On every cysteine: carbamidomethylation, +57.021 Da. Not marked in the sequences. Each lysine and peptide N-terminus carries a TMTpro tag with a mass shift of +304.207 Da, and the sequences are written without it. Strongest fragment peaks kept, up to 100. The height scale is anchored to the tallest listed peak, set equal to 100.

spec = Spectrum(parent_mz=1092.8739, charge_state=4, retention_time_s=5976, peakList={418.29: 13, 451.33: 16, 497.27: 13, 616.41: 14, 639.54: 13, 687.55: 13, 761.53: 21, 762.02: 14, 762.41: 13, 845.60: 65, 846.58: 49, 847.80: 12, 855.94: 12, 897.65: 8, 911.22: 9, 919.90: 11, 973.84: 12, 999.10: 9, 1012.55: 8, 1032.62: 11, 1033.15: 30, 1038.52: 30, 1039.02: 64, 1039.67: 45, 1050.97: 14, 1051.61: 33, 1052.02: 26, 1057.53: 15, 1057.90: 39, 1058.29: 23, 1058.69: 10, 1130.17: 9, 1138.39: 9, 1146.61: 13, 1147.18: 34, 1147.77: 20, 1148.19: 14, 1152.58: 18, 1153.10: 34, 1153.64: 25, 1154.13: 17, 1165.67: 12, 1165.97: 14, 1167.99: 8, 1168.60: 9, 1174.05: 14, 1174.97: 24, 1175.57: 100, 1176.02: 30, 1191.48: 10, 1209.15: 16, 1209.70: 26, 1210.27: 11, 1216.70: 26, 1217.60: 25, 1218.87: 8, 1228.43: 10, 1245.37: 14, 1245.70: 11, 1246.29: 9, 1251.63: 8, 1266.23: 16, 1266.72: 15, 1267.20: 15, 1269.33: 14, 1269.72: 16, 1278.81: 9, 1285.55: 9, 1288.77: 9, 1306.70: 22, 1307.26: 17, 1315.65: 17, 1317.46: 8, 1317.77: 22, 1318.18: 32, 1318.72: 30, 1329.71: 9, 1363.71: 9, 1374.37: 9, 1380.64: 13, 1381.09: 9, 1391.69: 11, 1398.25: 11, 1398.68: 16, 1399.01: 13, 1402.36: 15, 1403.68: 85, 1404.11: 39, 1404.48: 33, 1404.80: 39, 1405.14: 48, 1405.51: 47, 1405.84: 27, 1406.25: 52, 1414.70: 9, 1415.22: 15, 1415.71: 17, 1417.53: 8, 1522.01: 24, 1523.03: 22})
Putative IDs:
1. IVVAGNNEDVSFSRPADLDLIQSTPFKPLALK as its M+1 isotope (medium, 75%)
2. IVVAGNN(+0.98)EDVSFSRPADLDLIQSTPFKPLALK (very low, 5%)
3. IVVAGN(+0.98)NEDVSFSRPADLDLIQSTPFKPLALK (very low, 5%)
Measured neutral mass: 4367.466 Da (M+1 peak)
Peak assignments, taking the likeliest candidate: 451.33 y(1) | 845.60 y(5) | 1522.01 y(8) | 1051.61 y(23)+++ | 418.29 b(1) | 616.41 b(3) | 687.55 b(4) | 1216.70 b(9) | 1315.65 b(10) | 1039.02 b(17)++ | 1152.58 b(19)++ | 1209.15 b(20)++ | 1329.71 b(22)++ | 1217.60 b(9) isotope | 1523.03 y(8) isotope

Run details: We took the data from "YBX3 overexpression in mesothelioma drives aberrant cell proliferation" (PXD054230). The biological source of the sample is Homo sapiens. Digestion was done with trypsin. Setup: Orbitrap Fusion Lumos, CID. Fragment masses are of low resolution, good to about 0.5 m/z.